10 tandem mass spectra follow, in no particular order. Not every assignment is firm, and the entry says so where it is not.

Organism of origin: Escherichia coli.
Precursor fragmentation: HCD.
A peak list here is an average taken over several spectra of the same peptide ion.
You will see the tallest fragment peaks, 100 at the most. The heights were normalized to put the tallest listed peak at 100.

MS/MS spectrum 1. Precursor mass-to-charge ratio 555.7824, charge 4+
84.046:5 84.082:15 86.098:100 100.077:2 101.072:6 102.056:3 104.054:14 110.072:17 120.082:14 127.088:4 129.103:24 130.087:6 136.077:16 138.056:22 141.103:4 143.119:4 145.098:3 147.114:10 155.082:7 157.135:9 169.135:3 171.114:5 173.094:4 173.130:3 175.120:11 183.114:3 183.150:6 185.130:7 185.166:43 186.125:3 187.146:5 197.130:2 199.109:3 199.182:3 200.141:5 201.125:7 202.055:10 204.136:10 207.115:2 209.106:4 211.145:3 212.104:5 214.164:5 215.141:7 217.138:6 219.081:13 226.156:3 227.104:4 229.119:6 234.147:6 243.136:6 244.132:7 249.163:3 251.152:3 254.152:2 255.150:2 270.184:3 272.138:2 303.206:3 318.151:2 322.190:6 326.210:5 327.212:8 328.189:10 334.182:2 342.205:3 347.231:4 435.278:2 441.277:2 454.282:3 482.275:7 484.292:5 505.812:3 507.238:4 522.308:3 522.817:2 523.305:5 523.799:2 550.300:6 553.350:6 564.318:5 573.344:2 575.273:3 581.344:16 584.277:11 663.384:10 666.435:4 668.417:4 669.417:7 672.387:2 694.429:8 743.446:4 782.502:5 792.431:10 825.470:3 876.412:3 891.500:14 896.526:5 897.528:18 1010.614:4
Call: DRPIVIMLDPGHGGEDSGAVGK (confidence 99%)
Bonds covered: 11 of 21
Explained peaks: 84.046 imm(E-H2O); 84.082 imm(K-NH3); 86.098 imm(L/I); 102.056 imm(E); 104.054 imm(M); 110.072 imm(H); 129.103 y1-H2O+; 130.087 y1-NH3+; 147.114 y1+; 186.125 y2-H2O+; 204.136 y2+; 272.138 b2+; 303.206 y3+; 454.282 a4+; 482.275 b4+; 507.238 y11++; 553.350 a5+; 564.318 b5-NH3+; 575.273 y13-H2O++; 581.344 b5+; 584.277 y13++; 666.435 a6+; 694.429 b6+; 825.470 b7+; 876.412 y10+

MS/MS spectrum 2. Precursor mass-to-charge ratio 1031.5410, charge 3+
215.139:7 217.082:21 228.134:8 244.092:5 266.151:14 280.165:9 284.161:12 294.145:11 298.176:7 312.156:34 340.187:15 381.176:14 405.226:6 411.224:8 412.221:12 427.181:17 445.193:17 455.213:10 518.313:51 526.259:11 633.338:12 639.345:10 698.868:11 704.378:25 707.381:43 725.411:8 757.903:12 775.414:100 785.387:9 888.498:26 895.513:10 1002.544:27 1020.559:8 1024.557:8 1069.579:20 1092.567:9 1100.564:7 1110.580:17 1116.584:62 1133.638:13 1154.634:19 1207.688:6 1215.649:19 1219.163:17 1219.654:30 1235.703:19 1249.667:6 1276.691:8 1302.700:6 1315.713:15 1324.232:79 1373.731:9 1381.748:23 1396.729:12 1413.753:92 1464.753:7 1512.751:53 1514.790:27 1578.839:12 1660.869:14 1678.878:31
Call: ESIDPIEAVR(+0.98)PAWLTPTVNNIAADLMVR (confidence 65%) / ESIDPIEAVRPAWLTPTVN(+0.98)NIAADLMVR (confidence 30%)
The doubt is over which residue is modified.
Explained peaks, assuming the first: 215.139 internal LT; 217.082 b2+; 228.134 internal NI; 280.165 internal PTV-H2O; 298.176 internal PTV; 312.156 b3-H2O+; 340.187 internal PIE; 405.226 y3+; 411.224 internal PIEA; 412.221 internal PTVN; 427.181 b4-H2O+; 445.193 b4+; 455.213 internal DPIE; 518.313 y4+; 526.259 internal PTVNN; 633.338 y5+; 639.345 internal PTVNNI; 698.868 y13-NH3++; 704.378 y6+; 707.381 y13++; 757.903 y14++; 775.414 y7+; 888.498 y8+; 1002.544 y9+; 1116.584 y10+; 1215.649 y11+; 1219.654 y22++; 1315.713 y24-H2O++; 1396.729 y13-NH3+; 1413.753 y13+; 1514.790 y14+

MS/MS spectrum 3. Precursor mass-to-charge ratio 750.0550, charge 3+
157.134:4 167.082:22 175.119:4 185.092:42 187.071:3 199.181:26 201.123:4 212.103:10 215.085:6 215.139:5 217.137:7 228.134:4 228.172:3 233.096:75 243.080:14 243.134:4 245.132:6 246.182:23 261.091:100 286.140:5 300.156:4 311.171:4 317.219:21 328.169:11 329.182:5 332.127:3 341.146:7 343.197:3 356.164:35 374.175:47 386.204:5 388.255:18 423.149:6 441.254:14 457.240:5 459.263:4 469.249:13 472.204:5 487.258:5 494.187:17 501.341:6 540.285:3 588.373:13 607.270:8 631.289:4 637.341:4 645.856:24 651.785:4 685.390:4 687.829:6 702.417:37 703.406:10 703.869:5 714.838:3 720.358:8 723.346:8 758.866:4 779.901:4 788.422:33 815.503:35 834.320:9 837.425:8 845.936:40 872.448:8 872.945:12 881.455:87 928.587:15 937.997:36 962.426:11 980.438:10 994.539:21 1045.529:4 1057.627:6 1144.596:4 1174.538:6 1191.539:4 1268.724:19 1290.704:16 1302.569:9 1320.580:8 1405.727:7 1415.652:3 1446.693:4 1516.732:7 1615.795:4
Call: EMLIADGIDPNELLNSLAAVK and a sodium ion in place of a proton (+21.982 Da), position not fixed by the fragments (confidence 99%)
Explained peaks: 187.071 internal AD; 201.123 internal SL; 212.103 internal PN; 215.139 internal EL-CO; 217.137 internal ML-CO; 228.134 internal LN; 228.172 y2-H2O+; 233.096 a2+; 243.080 b2-H2O+; 243.134 internal EL; 245.132 internal ML; 246.182 y2+; 261.091 b2+; 286.140 internal DGI; 300.156 internal IAD; 317.219 y3+; 341.146 internal PNE; 343.197 y7-NH3++; 356.164 b3-H2O+; 374.175 b3+; 386.204 internal NSLA; 388.255 y4+; 423.149 internal DGID(+21.98); 459.263 a4+; 469.249 b4-H2O+; 487.258 b4+; 501.341 y5+; 540.285 b5-H2O+; 588.373 y6+; 685.390 y7-NH3+; 702.417 y7+; 788.422 y15++; 815.503 y8+; 837.425 y16-NH3++; 845.936 y16++; 872.448 y17-H2O++; 872.945 y17-NH3++; 881.455 y17++; 928.587 y9+; 937.997 y18++; 962.426 b9-H2O+; 980.438 b9+; 994.539 y19++; 1057.627 y10+; 1191.539 b11+; 1268.724 y12+; 1302.569 b12-H2O+; 1320.580 b12+; 1405.727 y13+; 1415.652 b13-H2O+

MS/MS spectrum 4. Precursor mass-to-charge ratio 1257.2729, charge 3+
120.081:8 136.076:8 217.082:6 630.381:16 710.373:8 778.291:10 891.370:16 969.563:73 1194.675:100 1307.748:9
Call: DTFDDTTILGWMIQTEDTEYSLPQPEIAGELLK (confidence 60%)
Explained peaks: 120.081 imm(F); 136.076 imm(Y); 217.082 b2+; 630.381 y6+; 778.291 b7-H2O+; 891.370 b8-H2O+; 969.563 y9+; 1194.675 y11+; 1307.748 y12+

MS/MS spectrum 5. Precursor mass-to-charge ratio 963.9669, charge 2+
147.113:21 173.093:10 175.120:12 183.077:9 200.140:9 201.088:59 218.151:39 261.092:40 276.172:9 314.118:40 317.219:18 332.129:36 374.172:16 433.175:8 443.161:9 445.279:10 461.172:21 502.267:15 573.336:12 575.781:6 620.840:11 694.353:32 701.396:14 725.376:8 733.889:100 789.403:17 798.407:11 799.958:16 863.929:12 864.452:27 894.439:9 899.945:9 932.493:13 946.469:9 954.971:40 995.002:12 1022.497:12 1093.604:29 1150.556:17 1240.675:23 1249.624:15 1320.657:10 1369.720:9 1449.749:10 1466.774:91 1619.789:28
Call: EAMEPEFKTYQQQVAK (confidence 99%)
Bonds covered: 12 of 15
Explained peaks: 147.113 y1+; 173.093 a2+; 183.077 b2-H2O+; 200.140 y2-H2O+; 201.088 b2+; 218.151 y2+; 261.092 internal ME; 276.172 internal FK; 314.118 b3-H2O+; 317.219 y3+; 332.129 b3+; 374.172 internal PEF; 433.175 a4+; 443.161 b4-H2O+; 445.279 y4+; 461.172 b4+; 502.267 internal PEFK; 573.336 y5+; 620.840 y10++; 701.396 y6+; 725.376 y12-NH3++; 733.889 y12++; 789.403 y13-H2O++; 798.407 y13++; 863.929 y14++; 954.971 precursor-H2O++; 1093.604 y9+; 1240.675 y10+; 1369.720 y11+; 1449.749 y12-NH3+; 1466.774 y12+

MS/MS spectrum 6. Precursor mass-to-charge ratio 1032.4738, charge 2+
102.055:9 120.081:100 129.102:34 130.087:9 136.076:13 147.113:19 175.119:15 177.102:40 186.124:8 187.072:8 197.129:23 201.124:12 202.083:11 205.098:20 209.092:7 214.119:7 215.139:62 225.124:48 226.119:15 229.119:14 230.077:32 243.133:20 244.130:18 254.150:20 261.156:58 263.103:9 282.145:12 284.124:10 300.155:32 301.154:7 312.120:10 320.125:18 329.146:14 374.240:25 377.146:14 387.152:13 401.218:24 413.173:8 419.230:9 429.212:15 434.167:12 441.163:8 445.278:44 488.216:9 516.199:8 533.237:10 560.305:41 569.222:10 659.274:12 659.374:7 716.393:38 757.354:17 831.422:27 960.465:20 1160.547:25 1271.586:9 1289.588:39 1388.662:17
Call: ELGFN(+0.98)NVEEAEDGVDALNK (confidence 65%) / ELGFNN(+0.98)VEEAEDGVDALNK (confidence 30%)
The doubt is over which residue is modified.
Explained peaks, assuming the first: 102.055 a1+; 120.081 imm(F); 129.102 y1-H2O+; 130.087 y1-NH3+; 147.113 y1+; 177.102 internal GF-CO; 186.124 internal NV-CO; 187.072 internal DA; 201.124 internal VE-CO; 202.083 internal N(+0.98)N-CO; 205.098 internal GF; 214.119 internal NV; 215.139 a2+; 225.124 b2-H2O+; 229.119 internal VE; 230.077 internal N(+0.98)N; 243.133 b2+; 244.130 y2-NH3+; 261.156 y2+; 263.103 internal FN(+0.98); 282.145 b3-H2O+; 300.155 b3+; 301.154 b3+ isotope; 320.125 internal GFN(+0.98); 329.146 internal N(+0.98)NV; 374.240 y3+; 377.146 internal FN(+0.98)N; 387.152 internal DGVD; 429.212 b4-H2O+; 434.167 internal GFN(+0.98)N; 445.278 y4+; 560.305 y5+; 659.274 b6-NH3+; 659.374 y6+; 716.393 y7+; 757.354 b7-H2O+; 831.422 y8+; 960.465 y9+; 1160.547 y11+; 1271.586 y12-H2O+; 1289.588 y12+; 1388.662 y13+

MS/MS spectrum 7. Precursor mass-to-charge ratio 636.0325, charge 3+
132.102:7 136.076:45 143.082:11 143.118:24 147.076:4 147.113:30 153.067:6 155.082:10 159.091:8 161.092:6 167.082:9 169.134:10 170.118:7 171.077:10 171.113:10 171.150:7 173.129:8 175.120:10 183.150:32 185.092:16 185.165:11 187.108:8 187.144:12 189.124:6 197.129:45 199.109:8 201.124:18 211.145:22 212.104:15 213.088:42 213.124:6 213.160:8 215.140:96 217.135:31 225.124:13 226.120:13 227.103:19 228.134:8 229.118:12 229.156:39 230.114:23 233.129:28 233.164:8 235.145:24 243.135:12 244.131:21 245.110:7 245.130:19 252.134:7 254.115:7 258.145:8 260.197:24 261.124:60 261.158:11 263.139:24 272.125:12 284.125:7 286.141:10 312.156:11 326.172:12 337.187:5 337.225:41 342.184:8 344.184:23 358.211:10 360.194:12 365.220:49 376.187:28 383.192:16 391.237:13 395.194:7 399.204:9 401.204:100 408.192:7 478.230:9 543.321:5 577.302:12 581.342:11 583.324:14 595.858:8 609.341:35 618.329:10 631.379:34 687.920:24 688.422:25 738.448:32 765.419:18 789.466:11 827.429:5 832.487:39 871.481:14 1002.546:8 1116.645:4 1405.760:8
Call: EISTTIAFVRALNVMLK (confidence 99%)
Bonds covered: 8 of 16
Explained peaks: 147.113 y1+; 215.140 a2+; 225.124 b2-H2O+; 243.135 b2+; 260.197 y2+; 312.156 b3-H2O+; 391.237 y3+; 595.858 y10++; 631.379 y11++; 687.920 y12++; 688.422 y12++ isotope; 738.448 y13++; 832.487 y15++; 871.481 b16-H2O++

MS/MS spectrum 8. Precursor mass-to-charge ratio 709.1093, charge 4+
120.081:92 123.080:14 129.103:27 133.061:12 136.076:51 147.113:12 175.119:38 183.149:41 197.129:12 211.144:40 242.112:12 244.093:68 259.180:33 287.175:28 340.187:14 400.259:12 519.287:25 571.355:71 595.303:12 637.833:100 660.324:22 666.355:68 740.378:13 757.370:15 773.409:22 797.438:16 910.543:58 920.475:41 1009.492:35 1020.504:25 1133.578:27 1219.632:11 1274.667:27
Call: DQITALDLAGDELGFPGSLFLSHFNR (confidence 90%)
Bonds covered: 7 of 25
Explained peaks: 120.081 imm(F); 175.119 y1+; 242.112 internal PGS; 244.093 b2+; 637.833 y11++; 660.324 y5+; 757.370 b7+; 773.409 y6+; 920.475 y7+; 1274.667 y11+

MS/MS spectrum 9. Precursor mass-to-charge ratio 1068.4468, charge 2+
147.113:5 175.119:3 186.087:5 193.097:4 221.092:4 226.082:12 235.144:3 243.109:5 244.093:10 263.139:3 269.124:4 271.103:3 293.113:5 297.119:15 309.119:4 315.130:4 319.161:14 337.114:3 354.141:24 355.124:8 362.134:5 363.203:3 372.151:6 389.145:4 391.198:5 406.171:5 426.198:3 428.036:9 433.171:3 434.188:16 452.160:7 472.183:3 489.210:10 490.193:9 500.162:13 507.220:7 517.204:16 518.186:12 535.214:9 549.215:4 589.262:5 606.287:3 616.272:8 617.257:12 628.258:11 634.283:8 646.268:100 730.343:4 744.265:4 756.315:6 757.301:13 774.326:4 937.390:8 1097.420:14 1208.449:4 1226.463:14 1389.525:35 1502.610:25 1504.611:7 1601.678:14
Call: ENAGYVIYEC(+57.02)YQPDDGDK (confidence 99%)
Bonds covered: 15 of 17
Explained peaks: 147.113 y1+; 186.087 internal NA; 193.097 internal GY-CO; 221.092 internal GY; 226.082 b2-H2O+; 235.144 internal YV-CO; 243.109 internal NAG; 244.093 b2+; 263.139 internal YV; 293.113 internal YE; 297.119 b3-H2O+; 315.130 b3+; 319.161 y3+; 354.141 b4-H2O+; 355.124 b4-NH3+; 372.151 b4+; 391.198 internal AGYV; 406.171 internal NAGY; 434.188 y4+; 452.160 internal C(+57.02)YQ; 500.162 internal PDDGD; 507.220 a5+; 517.204 b5-H2O+; 518.186 b5-NH3+; 535.214 b5+; 549.215 y5+; 606.287 a6+; 616.272 b6-H2O+; 617.257 b6-NH3+; 628.258 y6-H2O+; 634.283 b6+; 646.268 y6+; 730.343 b7-NH3+; 756.315 y7-H2O+; 757.301 y7-NH3+; 774.326 y7+; 937.390 y8+; 1097.420 y9+; 1208.449 y10-H2O+; 1226.463 y10+; 1389.525 y11+; 1502.610 y12+; 1601.678 y13+

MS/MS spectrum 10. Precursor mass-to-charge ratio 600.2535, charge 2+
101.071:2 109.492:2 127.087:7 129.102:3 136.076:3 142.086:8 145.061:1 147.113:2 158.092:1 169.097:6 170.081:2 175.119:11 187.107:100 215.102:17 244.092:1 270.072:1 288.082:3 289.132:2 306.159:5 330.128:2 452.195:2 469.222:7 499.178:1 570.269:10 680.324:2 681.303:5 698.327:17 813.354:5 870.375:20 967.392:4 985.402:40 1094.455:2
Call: DVDGDQTYMR (confidence 99%)
Bonds covered: 8 of 9
Explained peaks: 101.071 imm(Q); 136.076 imm(Y); 158.092 y1-NH3+; 175.119 y1+; 187.107 a2+; 215.102 b2+; 244.092 internal DQ; 288.082 internal DGD; 289.132 y2-NH3+; 306.159 y2+; 330.128 b3+; 452.195 y3-NH3+; 469.222 y3+; 570.269 y4+; 680.324 y5-H2O+; 681.303 y5-NH3+; 698.327 y5+; 813.354 y6+; 870.375 y7+; 967.392 y8-H2O+; 985.402 y8+